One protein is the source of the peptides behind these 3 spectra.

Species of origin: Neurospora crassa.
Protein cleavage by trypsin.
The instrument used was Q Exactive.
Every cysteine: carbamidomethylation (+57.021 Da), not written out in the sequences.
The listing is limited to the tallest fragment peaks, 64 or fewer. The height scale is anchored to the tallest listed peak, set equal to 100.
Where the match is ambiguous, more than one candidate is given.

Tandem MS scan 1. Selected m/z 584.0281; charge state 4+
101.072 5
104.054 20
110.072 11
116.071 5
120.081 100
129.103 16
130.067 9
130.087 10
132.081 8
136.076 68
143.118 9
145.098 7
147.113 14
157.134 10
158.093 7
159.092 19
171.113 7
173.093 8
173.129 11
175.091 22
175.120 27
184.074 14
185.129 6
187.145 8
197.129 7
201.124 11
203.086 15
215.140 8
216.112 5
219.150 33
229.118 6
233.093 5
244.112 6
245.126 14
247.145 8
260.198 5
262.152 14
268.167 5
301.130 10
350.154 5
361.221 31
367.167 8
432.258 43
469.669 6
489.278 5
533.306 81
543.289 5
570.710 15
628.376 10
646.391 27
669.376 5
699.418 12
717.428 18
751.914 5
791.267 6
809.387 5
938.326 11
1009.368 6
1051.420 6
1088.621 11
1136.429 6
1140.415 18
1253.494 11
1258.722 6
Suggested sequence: MAFCDDREDIYSLALTAVSR - 99%
Fragment annotation:
imm(F)	120.081
y5	533.306
imm(Y)	136.076
y4	432.258
y3	361.221
y1	175.120
y6	646.391
a2	175.091
imm(M)	104.054
b9	1140.415
y7	717.428
b9++	570.710
b2	203.086
y2-NH3	245.126
y2	262.152
y7-H2O	699.418
int(SL-CO)	173.129
int(SL)	201.124
b10	1253.494
y6-H2O	628.376
int(LA-CO)	157.134
int(AV-CO)	143.118
int(TA)	173.093
int(LT)	215.140
int(LT-CO)	187.145
int(TA-CO)	145.098
int(AV)	171.113
int(LT-H2O)	197.129
y1-NH3	158.093
int(LA)	185.129
int(DI)	229.118
b3	350.154

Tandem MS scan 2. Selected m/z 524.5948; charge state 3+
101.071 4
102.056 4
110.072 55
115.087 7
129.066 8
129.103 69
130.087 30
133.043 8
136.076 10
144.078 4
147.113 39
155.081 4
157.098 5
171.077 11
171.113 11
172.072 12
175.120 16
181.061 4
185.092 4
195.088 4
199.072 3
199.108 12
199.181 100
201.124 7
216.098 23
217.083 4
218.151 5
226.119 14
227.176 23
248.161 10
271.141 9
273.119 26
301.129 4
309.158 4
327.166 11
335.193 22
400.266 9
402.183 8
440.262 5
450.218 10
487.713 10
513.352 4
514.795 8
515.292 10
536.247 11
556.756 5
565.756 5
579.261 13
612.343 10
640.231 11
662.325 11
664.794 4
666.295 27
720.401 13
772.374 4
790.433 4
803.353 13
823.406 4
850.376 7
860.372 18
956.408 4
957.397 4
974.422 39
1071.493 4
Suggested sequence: LLTNGVNGHSEDSTK - 99%
Fragment annotation:
a2	199.181
y1-H2O	129.103
imm(H)	110.072
y1	147.113
y9	974.422
y1-NH3	130.087
y6	666.295
int(TNG)	273.119
int(TN)	216.098
b2	227.176
y3	335.193
y8	860.372
y7	803.353
y5	579.261
int(NG)	172.072
y9++	487.713
y4	450.218
y2	248.161
int(NGV)	271.141
y7++	402.183
y11++	565.756
int(GV)	157.098
y11-H2O++	556.756
y9-NH3	957.397
y9-H2O	956.408
int(GH)	195.088
int(SE)	217.083
int(NG-CO)	144.078
imm(E)	102.056
y13-NH3++	664.794
int(SE-H2O)	199.072

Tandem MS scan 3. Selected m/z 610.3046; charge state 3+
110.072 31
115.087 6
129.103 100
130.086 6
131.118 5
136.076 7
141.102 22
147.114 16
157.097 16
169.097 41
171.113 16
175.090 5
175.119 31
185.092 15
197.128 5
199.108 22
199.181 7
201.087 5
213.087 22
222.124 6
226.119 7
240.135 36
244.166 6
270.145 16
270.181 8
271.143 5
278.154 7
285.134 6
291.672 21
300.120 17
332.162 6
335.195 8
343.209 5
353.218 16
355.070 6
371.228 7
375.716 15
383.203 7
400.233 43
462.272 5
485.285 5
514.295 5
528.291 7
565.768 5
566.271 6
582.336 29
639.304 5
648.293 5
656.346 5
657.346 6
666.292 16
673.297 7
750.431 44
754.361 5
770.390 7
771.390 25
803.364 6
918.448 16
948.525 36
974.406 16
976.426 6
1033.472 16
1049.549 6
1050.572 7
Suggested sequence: EKLLTNGVNGHSEDSTK - 99%
Fragment annotation:
y1-H2O	129.103
b2-H2O	240.135
imm(H)	110.072
y9	974.406
y6	666.292
y1	147.114
b3-H2O	353.218
y3	335.195
b3	371.228
y13++	673.297
y7	803.364
y11++ M+1	566.271
y1-NH3	130.086
y6-H2O	648.293
y11++	565.768

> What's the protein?
Hydroxymethylglutaryl-CoA synthase (NCU03922, Q1K5Z3).

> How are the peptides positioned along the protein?
MAFCDDREDIYSLALTAVSR (47-66), EKLLTNGVNGHSEDSTK (229-245), LLTNGVNGHSEDSTK (231-245).

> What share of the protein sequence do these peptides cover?
Covered: 37 of 454 residues = 8%.